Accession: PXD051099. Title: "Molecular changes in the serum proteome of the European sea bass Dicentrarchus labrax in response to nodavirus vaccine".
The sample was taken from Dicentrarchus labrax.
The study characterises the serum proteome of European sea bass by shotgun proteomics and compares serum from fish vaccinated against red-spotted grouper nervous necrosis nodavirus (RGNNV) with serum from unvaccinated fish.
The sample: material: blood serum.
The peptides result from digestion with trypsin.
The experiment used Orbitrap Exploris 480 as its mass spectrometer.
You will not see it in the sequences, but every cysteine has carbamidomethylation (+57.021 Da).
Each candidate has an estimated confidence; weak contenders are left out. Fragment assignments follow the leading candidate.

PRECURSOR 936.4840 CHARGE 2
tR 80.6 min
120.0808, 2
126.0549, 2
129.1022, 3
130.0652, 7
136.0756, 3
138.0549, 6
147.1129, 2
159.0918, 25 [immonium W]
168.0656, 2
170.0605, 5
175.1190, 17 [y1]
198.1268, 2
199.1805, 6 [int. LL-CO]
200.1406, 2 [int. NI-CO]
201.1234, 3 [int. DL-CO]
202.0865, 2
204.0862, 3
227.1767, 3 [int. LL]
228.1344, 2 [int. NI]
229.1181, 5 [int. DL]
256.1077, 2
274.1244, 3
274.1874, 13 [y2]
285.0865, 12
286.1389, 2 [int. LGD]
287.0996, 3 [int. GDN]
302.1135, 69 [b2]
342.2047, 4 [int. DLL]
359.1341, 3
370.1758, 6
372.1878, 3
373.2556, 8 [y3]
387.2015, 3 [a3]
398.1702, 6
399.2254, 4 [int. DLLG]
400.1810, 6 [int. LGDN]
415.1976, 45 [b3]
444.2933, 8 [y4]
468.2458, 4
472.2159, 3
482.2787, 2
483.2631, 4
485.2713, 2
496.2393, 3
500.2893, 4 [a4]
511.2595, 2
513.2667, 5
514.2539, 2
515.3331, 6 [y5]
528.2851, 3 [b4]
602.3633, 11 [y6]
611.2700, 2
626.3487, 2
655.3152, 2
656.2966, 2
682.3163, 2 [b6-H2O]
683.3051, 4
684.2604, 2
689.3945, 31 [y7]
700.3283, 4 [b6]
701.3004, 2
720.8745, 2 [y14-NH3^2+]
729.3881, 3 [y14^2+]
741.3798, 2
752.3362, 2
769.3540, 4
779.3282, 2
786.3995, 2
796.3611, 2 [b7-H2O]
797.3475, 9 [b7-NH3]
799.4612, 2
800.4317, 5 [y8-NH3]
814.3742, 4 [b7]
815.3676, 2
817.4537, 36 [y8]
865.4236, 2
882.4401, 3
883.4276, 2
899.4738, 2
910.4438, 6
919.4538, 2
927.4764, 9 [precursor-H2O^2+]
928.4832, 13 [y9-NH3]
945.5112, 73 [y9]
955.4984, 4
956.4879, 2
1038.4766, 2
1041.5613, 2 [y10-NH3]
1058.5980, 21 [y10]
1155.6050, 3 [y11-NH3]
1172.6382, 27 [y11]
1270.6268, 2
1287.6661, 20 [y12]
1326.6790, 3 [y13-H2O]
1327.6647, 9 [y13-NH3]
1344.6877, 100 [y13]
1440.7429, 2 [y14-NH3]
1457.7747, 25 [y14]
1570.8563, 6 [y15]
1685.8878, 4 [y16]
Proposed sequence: WDLLGDNIQQSSAAVVR, probability 0.99
Mods: none
Molecular formula: C81H130N24O27
Calculated mass: 1870.9537 Da
Precursor mass error: -0.1 ppm
Matched intensity: 81%
Neutral mass: 1870.953 Da
Order not shown by the fragments: none